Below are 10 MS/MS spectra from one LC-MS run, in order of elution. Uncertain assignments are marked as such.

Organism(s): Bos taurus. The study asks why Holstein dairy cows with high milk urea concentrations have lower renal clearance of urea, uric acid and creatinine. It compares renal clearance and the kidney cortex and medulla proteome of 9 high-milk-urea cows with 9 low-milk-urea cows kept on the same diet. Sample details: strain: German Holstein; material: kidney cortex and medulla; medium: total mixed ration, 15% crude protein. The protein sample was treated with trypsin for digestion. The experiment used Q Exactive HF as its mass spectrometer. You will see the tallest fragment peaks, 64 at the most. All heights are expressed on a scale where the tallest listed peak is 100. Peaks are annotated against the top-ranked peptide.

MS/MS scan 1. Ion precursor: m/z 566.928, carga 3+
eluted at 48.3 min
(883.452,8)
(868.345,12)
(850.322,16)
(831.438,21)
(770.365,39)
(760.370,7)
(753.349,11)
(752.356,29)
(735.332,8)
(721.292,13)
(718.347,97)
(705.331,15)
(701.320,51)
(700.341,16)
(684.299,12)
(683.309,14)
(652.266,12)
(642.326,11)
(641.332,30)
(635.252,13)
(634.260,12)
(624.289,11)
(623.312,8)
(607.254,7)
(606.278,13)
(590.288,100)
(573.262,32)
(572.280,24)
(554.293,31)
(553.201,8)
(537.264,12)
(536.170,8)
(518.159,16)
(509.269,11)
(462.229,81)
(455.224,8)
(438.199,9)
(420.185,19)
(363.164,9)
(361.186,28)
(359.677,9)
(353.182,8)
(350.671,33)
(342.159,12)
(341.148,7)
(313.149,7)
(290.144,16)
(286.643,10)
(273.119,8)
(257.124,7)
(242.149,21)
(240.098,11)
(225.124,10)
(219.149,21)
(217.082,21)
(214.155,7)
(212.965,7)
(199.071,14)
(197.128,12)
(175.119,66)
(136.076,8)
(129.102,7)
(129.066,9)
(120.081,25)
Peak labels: y1 175.119, y2 290.144, y3 361.186, y4 462.229, y5 590.288, y6 718.347, y6++ 359.677, b2 242.149, b5 553.201, b6 652.266, b8 868.345, y2-NH3 273.119, y5-H2O 572.280, y5-NH3 573.262, y5-H2O++ 286.643, y6-H2O 700.341, y6-NH3 701.320, y6-H2O++ 350.671, b2-NH3 225.124, b5-H3PO4 455.224, b5-NH3 536.170, b6-H3PO4 554.293, b6-H2O 634.260, b7-H2O 721.292, b8-H3PO4 770.365, b9-H3PO4 883.452, a2 214.155, internal SE-H2O 199.071, internal SE 217.082, internal QQ 257.124
Candidate peptides:
1. QLS[Phospho]SGVSEIQQTADR - toss-up, 55%
2. QLSS[Phospho]GVSEIQQTADR - toss-up, 40%
These differ only in where the modification sits.

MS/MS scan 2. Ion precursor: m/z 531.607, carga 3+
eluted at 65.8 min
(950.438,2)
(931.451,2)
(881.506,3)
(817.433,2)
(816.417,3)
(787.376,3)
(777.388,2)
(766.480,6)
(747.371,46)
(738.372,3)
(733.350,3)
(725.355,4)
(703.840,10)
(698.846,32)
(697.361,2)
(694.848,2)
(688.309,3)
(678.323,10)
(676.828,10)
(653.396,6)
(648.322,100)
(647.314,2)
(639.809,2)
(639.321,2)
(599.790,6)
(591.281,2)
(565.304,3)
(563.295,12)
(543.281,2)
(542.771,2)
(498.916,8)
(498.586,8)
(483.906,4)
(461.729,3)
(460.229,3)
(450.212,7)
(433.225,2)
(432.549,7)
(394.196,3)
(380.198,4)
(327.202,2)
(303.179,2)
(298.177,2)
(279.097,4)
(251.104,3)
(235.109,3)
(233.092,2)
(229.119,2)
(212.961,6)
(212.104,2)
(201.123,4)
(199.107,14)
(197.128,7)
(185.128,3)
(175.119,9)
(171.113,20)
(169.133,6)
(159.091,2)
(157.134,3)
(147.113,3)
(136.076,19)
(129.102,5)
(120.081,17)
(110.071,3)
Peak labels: -
Candidate peptides: none found

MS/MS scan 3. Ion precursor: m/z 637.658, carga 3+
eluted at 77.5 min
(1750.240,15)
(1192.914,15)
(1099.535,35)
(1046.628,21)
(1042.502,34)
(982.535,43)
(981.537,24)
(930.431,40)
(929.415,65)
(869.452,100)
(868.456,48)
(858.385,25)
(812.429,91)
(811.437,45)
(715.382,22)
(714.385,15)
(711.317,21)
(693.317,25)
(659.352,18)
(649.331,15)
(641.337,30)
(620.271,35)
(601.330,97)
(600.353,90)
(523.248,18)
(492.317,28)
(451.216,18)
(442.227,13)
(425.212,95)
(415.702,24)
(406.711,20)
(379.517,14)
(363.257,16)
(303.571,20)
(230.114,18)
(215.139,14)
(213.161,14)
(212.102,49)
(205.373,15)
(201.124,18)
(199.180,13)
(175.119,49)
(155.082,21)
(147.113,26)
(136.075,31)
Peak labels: y1 175.119, y5 601.330, y6 715.382, y7 812.429, y7++ 406.711, y8 869.452, y9 982.535, b8 711.317, b9 858.385, b10 929.415, b11 1042.502, b12 1099.535, b8-H2O 693.317, internal GP 155.082, internal TV 201.124, internal PN 212.102
Candidate peptides:
1. AGGHGPFSFALGPNPTVQ[Deamidated]R - toss-up, 50%
2. AGGHGPFSFALGPN[Deamidated]PTVQR - long shot, 25%
3. AGGHGPFSFALGPNPTVQR picked at isotope +1 - long shot, 10%

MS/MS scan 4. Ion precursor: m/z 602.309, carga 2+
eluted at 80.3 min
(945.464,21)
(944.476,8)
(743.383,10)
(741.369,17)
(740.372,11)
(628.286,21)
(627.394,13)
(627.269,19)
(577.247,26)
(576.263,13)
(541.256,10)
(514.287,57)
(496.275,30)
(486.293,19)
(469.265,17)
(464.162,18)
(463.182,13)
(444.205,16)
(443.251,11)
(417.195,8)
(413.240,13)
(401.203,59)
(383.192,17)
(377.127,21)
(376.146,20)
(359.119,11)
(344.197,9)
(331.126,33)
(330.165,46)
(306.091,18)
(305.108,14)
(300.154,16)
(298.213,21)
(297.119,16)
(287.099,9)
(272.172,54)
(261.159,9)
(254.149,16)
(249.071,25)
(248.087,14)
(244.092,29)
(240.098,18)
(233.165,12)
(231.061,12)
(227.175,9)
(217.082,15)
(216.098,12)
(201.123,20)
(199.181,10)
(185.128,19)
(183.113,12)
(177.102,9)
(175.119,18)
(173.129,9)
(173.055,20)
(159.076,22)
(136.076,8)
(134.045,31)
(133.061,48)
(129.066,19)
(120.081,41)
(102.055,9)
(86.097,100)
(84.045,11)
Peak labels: y1 134.045, y2 249.071, y3 306.091, y4 377.127, y5 464.162, y6 577.247, b2 217.082, b3 330.165, b4 401.203, b5 514.287, y2-H2O 231.061, y4-H2O 359.119, b4-H2O 383.192, b5-H2O 496.275, a5 486.293, internal SAG 216.098, internal AGD 244.092, internal LAL 298.213, internal DLA 300.154, internal SAGD 331.126, internal DLAL 413.240, imm L/I 86.097
Candidate peptides:
1. TDLALILSAGDN[Deamidated] - toss-up, 40%
2. TDLALILSAGDN picked at isotope +1 - long shot, 5%
The extra dalton could be deamidation or an isotope peak.

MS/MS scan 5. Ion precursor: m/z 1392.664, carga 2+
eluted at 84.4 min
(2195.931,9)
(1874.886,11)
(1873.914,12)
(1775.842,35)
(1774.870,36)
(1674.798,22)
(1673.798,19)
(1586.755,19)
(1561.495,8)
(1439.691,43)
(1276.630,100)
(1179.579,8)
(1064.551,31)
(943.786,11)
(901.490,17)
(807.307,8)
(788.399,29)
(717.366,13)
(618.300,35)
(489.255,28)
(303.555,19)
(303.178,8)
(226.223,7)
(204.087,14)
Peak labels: y2 303.178, y3 489.255, y4 618.300, y5 717.366, y6 788.399, y7 901.490, y8 1064.551, y9 1179.579, y10 1276.630, y11 1439.691, y12 1586.755, y13 1673.798, y15 1873.914, y13 13C 1674.798
Candidate peptides:
1. STVSLTC[Propionamide]M[Oxidation]VTSFYPDYIAVEWQR picked at isotope +1 - near certain, 99%
Bond coverage: 13 of 22 | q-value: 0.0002 | Order taken from the database: S1-M8, V9-T10, Q22-R23

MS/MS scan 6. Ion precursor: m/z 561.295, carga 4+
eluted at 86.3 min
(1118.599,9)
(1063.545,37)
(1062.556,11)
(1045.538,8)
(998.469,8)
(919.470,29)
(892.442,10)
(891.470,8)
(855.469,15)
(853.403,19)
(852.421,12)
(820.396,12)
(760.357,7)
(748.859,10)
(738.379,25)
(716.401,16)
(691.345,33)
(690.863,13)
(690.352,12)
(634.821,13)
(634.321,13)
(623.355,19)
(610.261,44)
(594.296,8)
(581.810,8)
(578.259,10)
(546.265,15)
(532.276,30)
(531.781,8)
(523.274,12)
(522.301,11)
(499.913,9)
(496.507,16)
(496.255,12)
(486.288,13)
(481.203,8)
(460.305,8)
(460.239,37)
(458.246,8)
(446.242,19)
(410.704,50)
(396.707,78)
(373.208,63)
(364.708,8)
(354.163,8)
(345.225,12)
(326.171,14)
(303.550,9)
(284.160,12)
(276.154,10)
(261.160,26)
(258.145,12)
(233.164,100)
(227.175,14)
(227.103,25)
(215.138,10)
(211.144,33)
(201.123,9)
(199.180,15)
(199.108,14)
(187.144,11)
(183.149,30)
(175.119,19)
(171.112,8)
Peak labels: y2 276.154, y3 373.208, y4 486.288, y5 623.355, y6 738.379, y7 853.403, y9 1063.545, y9++ 532.276, y10++ 581.810, y17++++ 496.255, b2 261.160, y2-H2O 258.145, y9-H2O 1045.538, y9-H2O++ 523.274, b7-H2O 852.421, b9-H2O 1062.556, b9-H2O++ 531.781, a2 233.164, internal PEV 326.171, internal IDN[Deamidated]H 481.203, internal PIDN[Deamidated]H 578.259, internal PEVM[Oxidation]H 610.261, internal PIDN[Deamidated]HI 691.345, y17++++ 13C 496.507
Candidate peptides:
1. IFPEVM[Oxidation]HPLVPIDN[Deamidated]HIPEK - very likely, 85%
2. IFPEVMH[Oxidation]PLVPIDN[Deamidated]HIPEK - long shot, 5%
These differ only in where the modification sits.
Bond coverage: 9 of 18 | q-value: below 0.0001 | Order taken from the database: I1-F2, P3-L9, P11-I12, E18-K19

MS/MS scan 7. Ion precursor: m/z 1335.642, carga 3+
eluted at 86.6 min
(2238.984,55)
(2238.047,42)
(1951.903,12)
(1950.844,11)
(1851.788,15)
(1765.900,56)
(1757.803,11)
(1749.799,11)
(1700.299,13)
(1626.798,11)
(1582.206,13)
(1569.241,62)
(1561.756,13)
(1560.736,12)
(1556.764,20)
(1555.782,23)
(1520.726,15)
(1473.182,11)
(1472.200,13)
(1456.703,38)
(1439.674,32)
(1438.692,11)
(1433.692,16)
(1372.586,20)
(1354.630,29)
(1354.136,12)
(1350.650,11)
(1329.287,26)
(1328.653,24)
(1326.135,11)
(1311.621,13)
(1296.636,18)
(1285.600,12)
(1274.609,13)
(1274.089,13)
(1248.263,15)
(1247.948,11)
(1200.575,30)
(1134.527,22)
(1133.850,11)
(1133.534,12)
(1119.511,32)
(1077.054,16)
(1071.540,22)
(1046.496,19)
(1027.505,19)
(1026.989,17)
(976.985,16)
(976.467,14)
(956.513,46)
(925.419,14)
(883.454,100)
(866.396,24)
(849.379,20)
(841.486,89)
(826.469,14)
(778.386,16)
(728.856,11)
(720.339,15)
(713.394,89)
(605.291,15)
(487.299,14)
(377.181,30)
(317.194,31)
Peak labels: y3 317.194, y5 487.299, y7 713.394, y8 841.486, y9 956.513, y10 1071.540, y11 1200.575, y12 1328.653, y13 1456.703, y13++ 728.856, y14 1555.782, y14++ 778.386, y16 1765.900, y16++ 883.454, y24++ 1285.600, y25++ 1354.136, y27++ 1472.200, y28++ 1520.726, y29++ 1569.241, b3 377.181, b5 605.291, b7 866.396, b11 1296.636, b12 1433.692, b16 1851.788, b17 1950.844, b20++ 1119.511, b23++ 1274.089, y12-NH3 1311.621, y13-H2O 1438.692, y13-NH3 1439.674, y13-NH3++ 720.339, y29-NH3++ 1560.736, b7-NH3 849.379, b31-H2O++ 1749.799, precursor-NH3+++ 1329.287, y25++ 13C 1354.630
Candidate peptides:
1. VYNLDFNPPHVHGMDDVTGEPLVQQEDDKPEAVAAR picked at isotope +2 - near certain, 99%
Bond coverage: 20 of 35 | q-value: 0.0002 | Order taken from the database: V1-N3, L4-D5, F6-N7, H10-V11, G13-D16, T18-E20, P21-L22, P30-E31, A32-V33, A34-R36

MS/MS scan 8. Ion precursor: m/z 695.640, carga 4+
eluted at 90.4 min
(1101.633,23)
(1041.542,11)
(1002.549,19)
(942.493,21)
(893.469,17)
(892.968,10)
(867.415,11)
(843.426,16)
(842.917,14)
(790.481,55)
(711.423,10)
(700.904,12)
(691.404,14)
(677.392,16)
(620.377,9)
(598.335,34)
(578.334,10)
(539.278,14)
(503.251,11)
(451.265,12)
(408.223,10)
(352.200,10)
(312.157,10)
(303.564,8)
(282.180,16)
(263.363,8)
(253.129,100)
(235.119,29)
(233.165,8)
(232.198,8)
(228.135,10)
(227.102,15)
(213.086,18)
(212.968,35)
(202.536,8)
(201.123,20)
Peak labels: y2 253.129, y3 352.200, y4 451.265, y5 598.335, y6 711.423, b6 620.377, b7 691.404, b8 790.481, b10 1002.549, b11 1101.633, y2-H2O 235.119, internal PD 213.086, internal VQ 228.135, internal VPD 312.157, internal PPNV 408.223, internal PPNVVA 578.334
Candidate peptides:
1. LPPNVVAVPDVVQAAADADILIFVVPH - very likely, 90%
Bond coverage: 10 of 26 | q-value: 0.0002 | Order taken from the database: L1-V6, P9-D10, V12-L21, P26-H27

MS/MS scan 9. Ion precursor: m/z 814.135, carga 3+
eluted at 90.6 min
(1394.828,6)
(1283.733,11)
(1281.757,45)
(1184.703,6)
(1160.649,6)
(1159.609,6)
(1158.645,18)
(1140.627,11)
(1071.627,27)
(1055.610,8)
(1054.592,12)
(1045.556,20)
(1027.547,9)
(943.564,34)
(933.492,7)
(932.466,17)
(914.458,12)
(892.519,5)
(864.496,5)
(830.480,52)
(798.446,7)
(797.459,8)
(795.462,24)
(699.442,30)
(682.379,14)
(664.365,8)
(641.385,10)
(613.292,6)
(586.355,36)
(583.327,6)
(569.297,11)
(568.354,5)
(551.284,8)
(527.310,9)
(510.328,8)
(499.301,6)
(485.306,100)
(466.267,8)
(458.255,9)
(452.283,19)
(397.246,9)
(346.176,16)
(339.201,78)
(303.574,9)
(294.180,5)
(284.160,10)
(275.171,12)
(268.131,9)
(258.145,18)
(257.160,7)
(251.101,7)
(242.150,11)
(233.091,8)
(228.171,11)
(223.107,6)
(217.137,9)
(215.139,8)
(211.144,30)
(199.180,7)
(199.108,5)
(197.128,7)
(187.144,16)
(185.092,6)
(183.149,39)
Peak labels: y2 275.171, y4 485.306, y5 586.355, y6 699.442, y7 830.480, y8 943.564, y9 1071.627, y10 1184.703, y11 1281.757, y11++ 641.385, y12 1394.828, b2 251.101, b9 932.466, b10 1045.556, b11 1158.645, y2-H2O 257.160, y2-NH3 258.145, y5-H2O 568.354, y9-NH3 1054.592, y9-H2O++ 527.310, b2-H2O 233.091, b3-H2O 346.176, b9-H2O 914.458, b10-H2O 1027.547, b11-H2O 1140.627, a2 223.107, internal LP-CO 183.149, internal SP 185.092, internal LT-CO 187.144, internal LT-H2O 197.128, internal PT 199.108, internal LP 211.144, internal LT 215.139, internal IQ 242.150, internal PSV 284.160, internal PIQ 339.201, internal PSVI 397.246, internal LPIQ 452.283, internal PSVIL 510.328, internal PIQIM 583.327
Candidate peptides:
1. YSLPTSPSVILPIQIMLTPLQK picked at isotope +1 - near certain, 99%
Bond coverage: 12 of 21 | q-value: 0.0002 | Order taken from the database: Y1-S2, L3-V9, P19-L20, Q21-K22

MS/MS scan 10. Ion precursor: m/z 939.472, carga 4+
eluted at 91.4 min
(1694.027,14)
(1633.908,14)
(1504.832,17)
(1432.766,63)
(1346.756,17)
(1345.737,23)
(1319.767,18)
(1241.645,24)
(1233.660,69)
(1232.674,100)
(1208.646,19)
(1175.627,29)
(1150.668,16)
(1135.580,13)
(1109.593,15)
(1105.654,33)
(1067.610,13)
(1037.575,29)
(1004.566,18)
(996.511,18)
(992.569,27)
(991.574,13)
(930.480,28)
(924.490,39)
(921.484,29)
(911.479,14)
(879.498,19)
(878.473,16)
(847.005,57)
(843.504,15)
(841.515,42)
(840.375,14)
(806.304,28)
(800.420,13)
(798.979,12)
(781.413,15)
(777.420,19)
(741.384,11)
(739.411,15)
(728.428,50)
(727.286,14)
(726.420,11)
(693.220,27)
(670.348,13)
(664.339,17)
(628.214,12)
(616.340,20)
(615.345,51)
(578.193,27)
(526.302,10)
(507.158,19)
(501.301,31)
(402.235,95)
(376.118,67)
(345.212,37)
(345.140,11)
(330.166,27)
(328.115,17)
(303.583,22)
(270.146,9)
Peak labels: y3 345.212, y4 402.235, y5 501.301, y6 615.345, y7 728.428, y8 841.515, y9 1004.566, y11 1175.627, y12 1232.674, y13 1345.737, y14 1432.766, b3 376.118, b4 507.158, b5 578.193, b6 693.220, b7 806.304, internal DIT 330.166, internal TNE 345.140
Candidate peptides:
1. DMEMADITNESTIISELVQTVSLGGNYLLNVGPTK picked at isotope +2 - very likely, 85%
Bond coverage: 16 of 34 | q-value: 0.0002 | Order taken from the database: D1-E3, T8-V21, G25-N26, P33-K35